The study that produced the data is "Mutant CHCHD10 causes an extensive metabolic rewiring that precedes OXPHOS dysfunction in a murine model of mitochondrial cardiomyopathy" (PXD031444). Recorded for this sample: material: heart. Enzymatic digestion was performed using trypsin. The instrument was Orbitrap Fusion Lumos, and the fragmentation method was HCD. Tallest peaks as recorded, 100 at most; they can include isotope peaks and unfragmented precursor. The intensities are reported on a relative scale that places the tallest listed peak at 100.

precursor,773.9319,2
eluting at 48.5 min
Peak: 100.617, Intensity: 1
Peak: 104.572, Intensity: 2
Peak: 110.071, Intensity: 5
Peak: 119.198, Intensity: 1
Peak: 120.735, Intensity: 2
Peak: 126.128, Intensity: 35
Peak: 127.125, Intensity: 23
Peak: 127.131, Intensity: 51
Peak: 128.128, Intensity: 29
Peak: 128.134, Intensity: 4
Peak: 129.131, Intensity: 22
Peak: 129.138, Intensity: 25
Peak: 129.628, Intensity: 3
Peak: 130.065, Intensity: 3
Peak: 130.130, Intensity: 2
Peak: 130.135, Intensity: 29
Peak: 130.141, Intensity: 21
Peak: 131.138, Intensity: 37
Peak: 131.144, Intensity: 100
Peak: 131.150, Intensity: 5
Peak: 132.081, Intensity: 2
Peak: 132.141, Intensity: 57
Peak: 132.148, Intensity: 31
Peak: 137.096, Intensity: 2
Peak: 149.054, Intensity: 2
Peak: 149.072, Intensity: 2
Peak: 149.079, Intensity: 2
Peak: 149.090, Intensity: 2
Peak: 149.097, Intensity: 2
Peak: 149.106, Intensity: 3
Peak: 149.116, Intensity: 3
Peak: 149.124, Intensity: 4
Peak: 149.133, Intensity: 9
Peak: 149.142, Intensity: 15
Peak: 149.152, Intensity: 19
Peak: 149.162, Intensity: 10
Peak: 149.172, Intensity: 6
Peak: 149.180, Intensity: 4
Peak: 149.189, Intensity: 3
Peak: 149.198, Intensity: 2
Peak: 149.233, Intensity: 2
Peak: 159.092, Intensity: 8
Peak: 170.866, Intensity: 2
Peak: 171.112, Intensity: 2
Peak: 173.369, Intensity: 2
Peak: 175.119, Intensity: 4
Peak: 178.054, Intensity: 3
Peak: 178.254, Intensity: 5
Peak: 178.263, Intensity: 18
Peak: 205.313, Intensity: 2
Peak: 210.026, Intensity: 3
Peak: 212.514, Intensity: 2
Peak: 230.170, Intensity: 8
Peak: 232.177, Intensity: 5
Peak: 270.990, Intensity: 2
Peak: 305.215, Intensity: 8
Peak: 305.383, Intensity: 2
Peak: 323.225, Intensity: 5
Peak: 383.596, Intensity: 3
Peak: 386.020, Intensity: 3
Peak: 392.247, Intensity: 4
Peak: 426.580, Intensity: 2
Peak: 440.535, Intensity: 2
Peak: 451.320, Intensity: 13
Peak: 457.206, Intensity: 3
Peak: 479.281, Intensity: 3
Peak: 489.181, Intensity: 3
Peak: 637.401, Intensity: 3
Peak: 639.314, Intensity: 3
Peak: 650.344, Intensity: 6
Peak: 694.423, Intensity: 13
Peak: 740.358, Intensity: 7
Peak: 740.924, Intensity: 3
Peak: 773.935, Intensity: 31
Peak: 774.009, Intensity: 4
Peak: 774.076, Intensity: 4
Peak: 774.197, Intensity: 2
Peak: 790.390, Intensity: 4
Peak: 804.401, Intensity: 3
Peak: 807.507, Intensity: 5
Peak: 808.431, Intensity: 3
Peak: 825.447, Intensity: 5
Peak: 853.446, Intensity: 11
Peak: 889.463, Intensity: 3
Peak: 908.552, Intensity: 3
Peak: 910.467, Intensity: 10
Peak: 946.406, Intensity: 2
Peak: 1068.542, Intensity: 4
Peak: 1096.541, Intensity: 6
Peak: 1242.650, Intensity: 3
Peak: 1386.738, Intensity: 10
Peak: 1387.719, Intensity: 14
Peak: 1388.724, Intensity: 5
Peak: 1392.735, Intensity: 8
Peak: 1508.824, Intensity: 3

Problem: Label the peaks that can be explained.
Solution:
m/z 451.320: y1
m/z 637.401: y2
m/z 694.423: y3
m/z 807.507: y4
m/z 908.552: y5
m/z 392.247: b1
m/z 479.281: b2
m/z 639.314: b3
m/z 740.358: b4
m/z 853.446: b5
m/z 910.467: b6
m/z 1096.541: b7
m/z 825.447: a5
m/z 773.935: p(2+)
m/z 159.092: immonium W
m/z 305.215: intact tag
m/z 126.128: tag reporter
m/z 127.125: tag reporter
m/z 127.131: tag reporter
m/z 128.128: tag reporter
m/z 128.134: tag reporter
m/z 129.131: tag reporter
m/z 129.138: tag reporter
m/z 130.130: tag reporter
m/z 130.135: tag reporter
m/z 130.141: tag reporter
m/z 131.138: tag reporter
m/z 131.144: tag reporter
m/z 131.150: tag reporter
m/z 132.141: tag reporter
m/z 132.148: tag reporter

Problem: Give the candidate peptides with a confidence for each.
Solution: [TMTpro]-SSC[Carbamidomethyl]TIGWK[TMTpro], 99%

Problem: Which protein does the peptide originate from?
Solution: Titin (Ttn, A2ASS6), residues 21687 to 21694.